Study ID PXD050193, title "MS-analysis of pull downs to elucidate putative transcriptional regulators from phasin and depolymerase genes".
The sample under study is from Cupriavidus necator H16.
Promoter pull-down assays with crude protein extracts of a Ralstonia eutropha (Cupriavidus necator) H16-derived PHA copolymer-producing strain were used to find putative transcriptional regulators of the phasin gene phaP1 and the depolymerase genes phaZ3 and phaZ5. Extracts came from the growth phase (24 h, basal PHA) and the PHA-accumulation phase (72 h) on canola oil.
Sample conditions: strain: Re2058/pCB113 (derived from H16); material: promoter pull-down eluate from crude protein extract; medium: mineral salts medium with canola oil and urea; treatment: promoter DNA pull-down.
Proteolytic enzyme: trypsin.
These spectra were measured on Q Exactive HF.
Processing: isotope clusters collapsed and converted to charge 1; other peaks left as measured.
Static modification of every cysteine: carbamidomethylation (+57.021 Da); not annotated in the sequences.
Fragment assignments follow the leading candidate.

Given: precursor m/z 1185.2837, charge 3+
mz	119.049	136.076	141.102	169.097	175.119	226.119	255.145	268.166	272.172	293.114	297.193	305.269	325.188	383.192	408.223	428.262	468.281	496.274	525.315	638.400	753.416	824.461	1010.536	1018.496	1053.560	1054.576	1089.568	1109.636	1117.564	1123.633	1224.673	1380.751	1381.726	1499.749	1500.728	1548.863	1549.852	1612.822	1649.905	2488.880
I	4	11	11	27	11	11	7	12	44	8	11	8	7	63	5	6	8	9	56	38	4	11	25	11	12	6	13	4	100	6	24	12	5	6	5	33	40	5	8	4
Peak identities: 175.119 -> y(1) +R, 272.172 -> y(2) +P, 428.262 -> y(4) +GV, 525.315 -> y(5) +P, 638.400 -> y(6) +L, 753.416 -> y(7) +D, 824.461 -> y(8) +A, 1010.536 -> y(9) +W, 1123.633 -> y(10) +L, 1224.673 -> y(11) +T, 1380.751 -> y(13) +GV, 1548.863 -> y(15) +PA, 1649.905 -> y(16) +T, 1018.496 -> b(9), 1117.564 -> b(10) +V, 1499.749 -> b(14), 1612.822 -> b(15) +I, 255.145 -> y(2)-NH3, 1089.568 -> a(10), 141.102 -> internal PA-CO, 169.097 -> internal PA, 226.119 -> internal PAG, 268.166 -> internal VPA, 293.114 -> internal YE, 325.188 -> internal PAGV, 383.192 -> internal PAVD, 496.274 -> internal PAVDI, 136.076 -> imm. Y
Candidates, best first:
  RAETQAM(+15.99)TLVPAVDIYETPAGVTLWADLPGVPR: confident
Chemical formula: C159H253N41O49S | Theoretical neutral mass: 3552.8287 Da | Intensity explained: 84% | Bonds covered: 17 of 32 | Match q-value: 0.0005 | Protein match: Hsp20/alpha crystallin family protein (ibpA2, Q0KBR2) | Species: Cupriavidus necator